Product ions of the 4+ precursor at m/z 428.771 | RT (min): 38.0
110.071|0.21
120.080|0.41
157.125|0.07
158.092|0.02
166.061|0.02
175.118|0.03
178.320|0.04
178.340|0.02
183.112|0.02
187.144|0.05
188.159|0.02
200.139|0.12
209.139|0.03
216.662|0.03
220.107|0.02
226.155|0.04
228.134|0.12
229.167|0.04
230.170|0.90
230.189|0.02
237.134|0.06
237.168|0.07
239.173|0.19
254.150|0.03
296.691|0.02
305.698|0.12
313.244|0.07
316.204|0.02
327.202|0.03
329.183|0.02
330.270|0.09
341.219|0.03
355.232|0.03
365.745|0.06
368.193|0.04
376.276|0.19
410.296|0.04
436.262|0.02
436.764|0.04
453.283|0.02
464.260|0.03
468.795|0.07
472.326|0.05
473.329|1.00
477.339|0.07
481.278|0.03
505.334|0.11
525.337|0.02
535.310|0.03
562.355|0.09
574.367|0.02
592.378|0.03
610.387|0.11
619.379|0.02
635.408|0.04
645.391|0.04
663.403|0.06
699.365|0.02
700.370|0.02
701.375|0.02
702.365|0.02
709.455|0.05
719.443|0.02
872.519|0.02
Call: K[TMT6plex]FGTINIVHPK[TMT6plex], 90%
Modified residues: a TMT 6/10/11-plex tag on K1 and a TMT 6/10/11-plex tag on K11 | Formula: C75[13C]8H136N18[15N]2O18 | Calculated monoisotopic mass: 1711.0551 Da | Share of listed intensity explained: 78% | Protein: Phosphoserine aminotransferase (PSAT1, Q9Y617) | Species: Homo sapiens | Precursor neutral mass: 1711.055 Da | Order taken from the database: K1-F2, N6-I7
Assigned peaks: 110.071 immonium H; 120.080 immonium F; 200.139 int IN-CO; 209.139 int VH-CO; 228.134 int IN; 230.170 cleaved tag; 237.134 int VH; 237.168 y(2)(2+); 305.698 y(3)(2+); 327.202 int NIV; 329.183 int TIN; 330.270 a(1); 341.219 int INI; 355.232 y(4)(2+); 376.276 y(1); 436.764 b(6)-H2O(2+); 464.260 int NIVH; 468.795 y(6)(2+); 473.329 y(2); 477.339 a(2); 505.334 b(2); 525.337 y(7)(2+); 562.355 b(3); 592.378 y(3)-H2O; 610.387 y(3); 635.408 a(4); 645.391 b(4)-H2O; 663.403 b(4); 709.455 y(4); 872.519 b(6)-H2O

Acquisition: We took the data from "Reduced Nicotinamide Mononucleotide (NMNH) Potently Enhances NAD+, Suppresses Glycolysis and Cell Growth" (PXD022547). The biological material was derived from Homo sapiens. Conditions of this sample: material: cultured cells. Peptides were generated by digestion with trypsin. Instrument and fragmentation method: Orbitrap Fusion Lumos, HCD.